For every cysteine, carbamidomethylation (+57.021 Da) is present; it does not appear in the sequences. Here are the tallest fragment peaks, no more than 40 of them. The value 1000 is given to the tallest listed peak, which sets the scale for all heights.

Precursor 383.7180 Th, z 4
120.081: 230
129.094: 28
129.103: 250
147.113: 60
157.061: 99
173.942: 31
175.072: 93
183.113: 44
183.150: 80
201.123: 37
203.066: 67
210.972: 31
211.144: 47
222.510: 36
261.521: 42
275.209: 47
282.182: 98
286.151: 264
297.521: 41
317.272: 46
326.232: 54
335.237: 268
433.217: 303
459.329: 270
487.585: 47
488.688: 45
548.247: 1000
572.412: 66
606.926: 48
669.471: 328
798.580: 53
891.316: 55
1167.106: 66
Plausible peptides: {"REFDLSDPLALKK": 0.99}
PTMs: none; Source protein: RIB43A-like with coiled-coils protein 2 (RIBC2, Q9H4K1); Organism: Homo sapiens; Neutral mass: 1530.843 Da; Residues whose order the peaks leave open: R1-E2, L5-D7, A10-L11
Assigned peaks:
120.081 → imm. F
129.103 → y(1)-H2O
147.113 → y(1)
175.072 → internal SD-CO
183.113 → internal LS-H2O
183.150 → internal PL-CO
201.123 → internal LS
203.066 → internal SD
211.144 → internal PL
275.209 → y(2)
282.182 → internal PLA
286.151 → b(2)
335.237 → y(6)++
433.217 → b(3)
459.329 → y(4)
548.247 → b(4)
572.412 → y(5)
669.471 → y(6)

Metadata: Derived from Homo sapiens. Peptides were generated by digestion with trypsin. Fragmentation was done with HCD.